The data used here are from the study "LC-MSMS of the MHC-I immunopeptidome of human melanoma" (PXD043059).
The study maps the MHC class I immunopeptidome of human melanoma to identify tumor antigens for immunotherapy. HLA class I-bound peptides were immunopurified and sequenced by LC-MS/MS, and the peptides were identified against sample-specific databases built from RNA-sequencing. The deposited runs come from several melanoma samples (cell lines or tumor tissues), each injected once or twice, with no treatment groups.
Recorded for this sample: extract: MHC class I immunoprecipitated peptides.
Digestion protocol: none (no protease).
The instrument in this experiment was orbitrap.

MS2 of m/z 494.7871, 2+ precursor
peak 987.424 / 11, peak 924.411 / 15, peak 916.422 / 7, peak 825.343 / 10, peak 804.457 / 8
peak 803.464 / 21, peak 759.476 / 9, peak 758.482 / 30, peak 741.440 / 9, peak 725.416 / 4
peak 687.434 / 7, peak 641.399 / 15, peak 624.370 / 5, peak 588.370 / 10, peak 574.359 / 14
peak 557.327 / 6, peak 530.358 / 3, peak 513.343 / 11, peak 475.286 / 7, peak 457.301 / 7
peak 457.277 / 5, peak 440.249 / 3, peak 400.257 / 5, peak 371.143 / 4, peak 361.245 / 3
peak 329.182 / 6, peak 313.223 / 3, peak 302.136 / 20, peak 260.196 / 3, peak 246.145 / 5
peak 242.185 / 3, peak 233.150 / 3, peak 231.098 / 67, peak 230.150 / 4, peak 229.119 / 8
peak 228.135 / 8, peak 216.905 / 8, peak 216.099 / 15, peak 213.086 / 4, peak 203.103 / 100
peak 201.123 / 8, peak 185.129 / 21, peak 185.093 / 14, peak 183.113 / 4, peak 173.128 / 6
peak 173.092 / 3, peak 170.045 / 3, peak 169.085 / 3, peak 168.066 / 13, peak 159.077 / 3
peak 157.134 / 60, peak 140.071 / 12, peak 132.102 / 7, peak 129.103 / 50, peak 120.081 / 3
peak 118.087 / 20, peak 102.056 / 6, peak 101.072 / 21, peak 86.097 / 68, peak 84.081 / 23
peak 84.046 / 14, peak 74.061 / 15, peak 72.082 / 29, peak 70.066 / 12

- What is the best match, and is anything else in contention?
  TEAIKSLQV 0.99

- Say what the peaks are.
  203.103  a2
86.097  immonium L/I
231.098  b2
758.482  y7
72.082  immonium V
84.081  immonium K-NH3
101.072  immonium Q
118.087  y1
302.136  b3
74.061  a1
84.046  immonium E-H2O
574.359  y5
229.119  y2-NH3
228.135  y2-H2O
201.123  internal SL
329.182  internal SLQ
173.128  internal SL-CO
557.327  y5-NH3
102.056  immonium E
246.145  y2
400.257  internal AIKS
457.277  internal KSLQ
183.113  internal SL-H2O
213.086  b2-H2O
725.416  b7-H2O
242.185  internal IK
313.223  internal AIK
Probable co-eluting peptide: ALSQINTKL [z=2] - y1 132.102, b2 185.129, y2 260.196, y3 361.245, y4 475.286, y5 588.370, y7 803.464